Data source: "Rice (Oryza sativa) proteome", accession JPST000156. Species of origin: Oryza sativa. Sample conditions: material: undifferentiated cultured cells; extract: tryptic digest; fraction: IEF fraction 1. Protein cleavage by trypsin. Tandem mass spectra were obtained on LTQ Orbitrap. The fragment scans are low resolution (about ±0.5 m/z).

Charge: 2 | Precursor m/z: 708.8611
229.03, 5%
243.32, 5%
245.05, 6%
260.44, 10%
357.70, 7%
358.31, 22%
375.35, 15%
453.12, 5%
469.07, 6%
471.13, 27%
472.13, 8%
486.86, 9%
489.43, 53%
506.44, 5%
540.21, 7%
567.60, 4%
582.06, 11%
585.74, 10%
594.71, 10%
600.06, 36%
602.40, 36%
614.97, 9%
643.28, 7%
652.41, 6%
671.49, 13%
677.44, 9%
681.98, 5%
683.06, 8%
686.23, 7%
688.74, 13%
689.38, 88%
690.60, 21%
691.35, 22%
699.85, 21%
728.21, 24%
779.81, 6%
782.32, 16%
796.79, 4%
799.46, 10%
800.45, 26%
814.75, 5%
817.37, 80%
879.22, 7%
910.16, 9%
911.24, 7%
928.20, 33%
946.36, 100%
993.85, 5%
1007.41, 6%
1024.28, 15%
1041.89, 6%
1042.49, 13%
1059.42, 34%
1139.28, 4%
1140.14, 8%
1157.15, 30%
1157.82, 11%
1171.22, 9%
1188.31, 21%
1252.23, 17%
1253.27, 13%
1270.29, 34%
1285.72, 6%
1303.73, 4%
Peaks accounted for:
ion	m/z
b(2)	229.03
y(3)	375.35
b(4)-18	453.12
b(4)	471.13
b(4) iso1	472.13
y(4)	489.43
b(5)-18	582.06
y(10)-18^2	585.74
y(10)^2	594.71
b(5)	600.06
y(5)	602.40
y(11)-18^2	643.28
y(11)^2	652.41
y(6)	689.38
precursor-18^2	699.85
b(6)	728.21
y(7)	817.37
b(8)	928.20
y(8)	946.36
b(9)-18	1024.28
b(9) or y(9)-17	1042.49
y(9)	1059.42
b(10)-18	1139.28
y(10)	1188.31
b(11)	1270.29
Best hit: IDELEQSINDLK (high, 99%)
Calculated mass: 1415.7144 Da; Mass error: -4.8 ppm; Intensity explained: 64%; Bonds covered: 10 of 11; Residues the ladder does not order: D10-L11